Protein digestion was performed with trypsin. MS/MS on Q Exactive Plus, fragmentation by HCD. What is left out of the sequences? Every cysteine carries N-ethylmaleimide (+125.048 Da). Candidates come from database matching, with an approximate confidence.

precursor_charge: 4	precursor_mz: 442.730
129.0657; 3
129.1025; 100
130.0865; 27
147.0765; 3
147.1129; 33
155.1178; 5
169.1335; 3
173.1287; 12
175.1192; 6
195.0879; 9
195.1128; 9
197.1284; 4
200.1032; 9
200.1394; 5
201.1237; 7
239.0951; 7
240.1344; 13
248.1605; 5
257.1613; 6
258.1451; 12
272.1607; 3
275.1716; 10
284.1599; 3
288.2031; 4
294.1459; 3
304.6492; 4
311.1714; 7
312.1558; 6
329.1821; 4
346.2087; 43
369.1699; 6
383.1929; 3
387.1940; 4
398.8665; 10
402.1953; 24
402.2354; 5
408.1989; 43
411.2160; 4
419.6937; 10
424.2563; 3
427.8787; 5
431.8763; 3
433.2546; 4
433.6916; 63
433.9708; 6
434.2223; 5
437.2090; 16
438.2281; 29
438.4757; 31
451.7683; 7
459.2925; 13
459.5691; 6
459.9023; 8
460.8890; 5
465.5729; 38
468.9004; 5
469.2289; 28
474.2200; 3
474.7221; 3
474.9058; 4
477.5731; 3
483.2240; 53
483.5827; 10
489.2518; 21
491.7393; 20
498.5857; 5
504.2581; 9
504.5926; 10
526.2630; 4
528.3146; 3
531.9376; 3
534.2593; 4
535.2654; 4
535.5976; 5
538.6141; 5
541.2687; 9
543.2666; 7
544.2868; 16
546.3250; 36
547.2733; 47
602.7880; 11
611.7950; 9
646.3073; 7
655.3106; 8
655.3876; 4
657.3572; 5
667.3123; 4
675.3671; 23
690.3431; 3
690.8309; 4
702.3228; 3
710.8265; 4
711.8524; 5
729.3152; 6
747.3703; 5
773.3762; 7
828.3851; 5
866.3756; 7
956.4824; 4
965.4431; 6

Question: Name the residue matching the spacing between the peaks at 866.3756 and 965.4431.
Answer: Measured gap 99.0675 versus residue mass 99.0684: a match to valine (V).

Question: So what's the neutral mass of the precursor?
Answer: (m/z − 1.00728) × 4 = 1766.891 Da.

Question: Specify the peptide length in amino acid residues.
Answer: 15 amino acid residues.

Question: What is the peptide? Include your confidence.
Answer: {"HGQEREEVKESIAQK": 0.99}

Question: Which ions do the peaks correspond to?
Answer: y1-H2O = 129.1025 | y1-NH3 = 130.0865 | y1 = 147.1129 | SI-CO internal = 173.1287 | b2 = 195.0879 | AQ internal = 200.1032 | SI internal = 201.1237 | y2-H2O = 257.1613 | y2-NH3 = 258.1451 | SIA internal = 272.1607 | y2 = 275.1716 | b5²⁺ = 304.6492 | y3-NH3 = 329.1821 | y3 = 346.2087 | b6²⁺ = 369.1699 | y7²⁺ = 402.2354 | b10³⁺ = 408.1989 | b7²⁺ = 433.6916 | b11³⁺ = 437.2090 | prec-H2O⁴⁺ = 438.2281 | prec-NH3⁴⁺ = 438.4757 | y8²⁺ = 451.7683 | y4 = 459.2925 | b8-H2O²⁺ = 474.2200 | b8-H2O²⁺ isotope = 474.7221 | b12³⁺ = 474.9058 | b8²⁺ = 483.2240 | b13³⁺ = 498.5857 | y5-H2O = 528.3146 | b14³⁺ = 541.2687 | y14³⁺ = 544.2868 | y5 = 546.3250 | b9²⁺ = 547.2733 | b10-H2O²⁺ = 602.7880 | b10²⁺ = 611.7950 | b11-H2O²⁺ = 646.3073 | b11²⁺ = 655.3106 | y6-H2O = 657.3572 | y6 = 675.3671 | b12²⁺ = 711.8524 | b13²⁺ = 747.3703 | b7 = 866.3756 | b8 = 965.4431

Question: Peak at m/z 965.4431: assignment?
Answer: Identity of m/z 965.4431: b8 - the first 8 residues (HGQEREEV), charge 1+.